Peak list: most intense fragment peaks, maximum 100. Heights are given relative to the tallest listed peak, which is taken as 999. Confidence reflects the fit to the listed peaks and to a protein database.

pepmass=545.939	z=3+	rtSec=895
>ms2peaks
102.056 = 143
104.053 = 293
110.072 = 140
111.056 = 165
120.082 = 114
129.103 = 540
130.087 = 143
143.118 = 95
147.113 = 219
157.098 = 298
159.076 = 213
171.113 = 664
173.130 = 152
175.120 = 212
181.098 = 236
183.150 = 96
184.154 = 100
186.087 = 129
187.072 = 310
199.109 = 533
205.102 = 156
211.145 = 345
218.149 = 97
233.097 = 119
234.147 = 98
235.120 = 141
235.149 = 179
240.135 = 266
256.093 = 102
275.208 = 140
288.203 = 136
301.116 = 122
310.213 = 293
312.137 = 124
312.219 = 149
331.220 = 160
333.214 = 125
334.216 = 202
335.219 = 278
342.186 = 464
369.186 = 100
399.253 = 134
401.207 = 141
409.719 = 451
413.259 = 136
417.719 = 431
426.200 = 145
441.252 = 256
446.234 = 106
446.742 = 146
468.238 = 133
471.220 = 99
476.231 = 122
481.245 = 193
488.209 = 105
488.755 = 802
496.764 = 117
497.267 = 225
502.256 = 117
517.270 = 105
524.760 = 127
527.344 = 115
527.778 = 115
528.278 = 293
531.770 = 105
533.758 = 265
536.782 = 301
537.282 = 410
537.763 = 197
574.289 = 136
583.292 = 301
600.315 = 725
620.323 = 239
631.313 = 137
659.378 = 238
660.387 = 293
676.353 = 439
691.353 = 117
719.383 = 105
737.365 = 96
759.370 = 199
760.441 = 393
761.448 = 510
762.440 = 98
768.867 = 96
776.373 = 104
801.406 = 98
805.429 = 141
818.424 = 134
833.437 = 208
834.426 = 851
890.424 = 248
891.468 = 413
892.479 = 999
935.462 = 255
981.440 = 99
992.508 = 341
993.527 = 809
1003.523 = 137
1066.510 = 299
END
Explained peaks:
175.12  y(1)
446.23  y(4)
600.32  y(6)
737.37  y(7)
369.19  y(7)++
834.43  y(8)
417.72  y(8)++
935.46  y(9)
468.24  y(9)++
1066.51  y(10)
533.76  y(10)++
583.29  y(11)++
768.87  y(15)++
157.10  b(2)
471.22  b(5)
524.76  y(10)-H2O++
574.29  y(11)-H2O++
129.10  a(2)
301.12  int. GEN
426.20  int. PGEAA
102.06  imm E
104.05  imm M
110.07  imm H
Sequences that fit:
  VGENAVMTPHPGEAAR | 99%
Modifications: none | Chemical formula: C68H110N22O23S | Intensity explained: 25% | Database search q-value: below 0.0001 | Protein match: Bifunctional NAD(P)H-hydrate repair enzyme (nnrD, A0A4P6HJD6) | Location: 380-395 | Measured neutral mass: 1634.795 Da

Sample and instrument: Experimental condition: material: cells; genotype: wild type; treatment: electron donor: methanol; dose: 20 mM; medium: sulfate basal medium with cobalt and vitamin B12; time: mid-exponential phase. Digest: trypsin. Acquired on Orbitrap Exploris 480 with HCD.